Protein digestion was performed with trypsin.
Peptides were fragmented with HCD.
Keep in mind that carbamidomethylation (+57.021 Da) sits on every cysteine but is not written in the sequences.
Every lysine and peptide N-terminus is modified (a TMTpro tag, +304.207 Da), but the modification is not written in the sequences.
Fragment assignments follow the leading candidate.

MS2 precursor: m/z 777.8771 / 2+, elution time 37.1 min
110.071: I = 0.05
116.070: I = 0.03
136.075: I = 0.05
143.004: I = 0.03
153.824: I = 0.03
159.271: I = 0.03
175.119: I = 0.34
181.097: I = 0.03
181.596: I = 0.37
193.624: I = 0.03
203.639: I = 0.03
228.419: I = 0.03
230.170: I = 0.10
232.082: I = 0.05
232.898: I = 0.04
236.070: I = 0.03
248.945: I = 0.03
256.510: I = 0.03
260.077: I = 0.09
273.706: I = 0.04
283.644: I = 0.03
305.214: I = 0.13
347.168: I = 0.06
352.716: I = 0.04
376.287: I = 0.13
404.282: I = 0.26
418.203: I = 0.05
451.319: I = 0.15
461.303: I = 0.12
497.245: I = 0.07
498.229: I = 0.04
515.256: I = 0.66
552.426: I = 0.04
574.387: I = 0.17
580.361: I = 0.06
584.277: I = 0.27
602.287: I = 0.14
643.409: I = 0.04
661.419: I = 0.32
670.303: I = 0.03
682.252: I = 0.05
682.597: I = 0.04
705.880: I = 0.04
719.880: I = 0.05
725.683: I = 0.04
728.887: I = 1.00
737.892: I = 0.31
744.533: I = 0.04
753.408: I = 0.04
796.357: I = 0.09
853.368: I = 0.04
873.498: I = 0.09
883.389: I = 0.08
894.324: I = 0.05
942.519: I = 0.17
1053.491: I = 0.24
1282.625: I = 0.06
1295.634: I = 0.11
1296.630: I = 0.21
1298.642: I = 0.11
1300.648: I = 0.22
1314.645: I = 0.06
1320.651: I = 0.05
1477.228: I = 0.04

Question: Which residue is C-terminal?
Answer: Arginine [R].

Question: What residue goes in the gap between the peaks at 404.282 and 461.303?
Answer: The gap equals 57.021 and corresponds to glycine (G), which has a residue mass of 57.021.

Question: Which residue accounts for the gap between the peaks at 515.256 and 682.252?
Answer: Between the peaks lies a gap of 166.996, matching serine (S) with phosphorylation, for which the residue mass is 166.998.

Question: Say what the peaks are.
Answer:
y_1	175.119
y_3	347.168
y_4	418.203
y_5	515.256
y_6	682.252
y_8	894.324
b_1	404.282
b_2	461.303
b_3	574.387
b_4	661.419
b_6	873.498
y_5-H2O	497.245
y_5-NH3	498.229
y_6-H3PO4	584.277
y_8-H3PO4	796.357
y_9-H3PO4	883.389
y_11-H3PO4	1053.491
b_4-H2O	643.409
b_7-H3PO4	942.519
a_1	376.287
parent-H3PO4(2+)	728.887
whole tag	305.214

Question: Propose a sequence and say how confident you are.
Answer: VGLSPDS(+79.97)PAGDR 99%

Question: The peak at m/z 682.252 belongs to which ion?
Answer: Ion y_6 is the peak at m/z 682.252: the last 6 residues (SPAGDR), charge 1+.

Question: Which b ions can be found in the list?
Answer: b1, b2, b3, b4 and b6.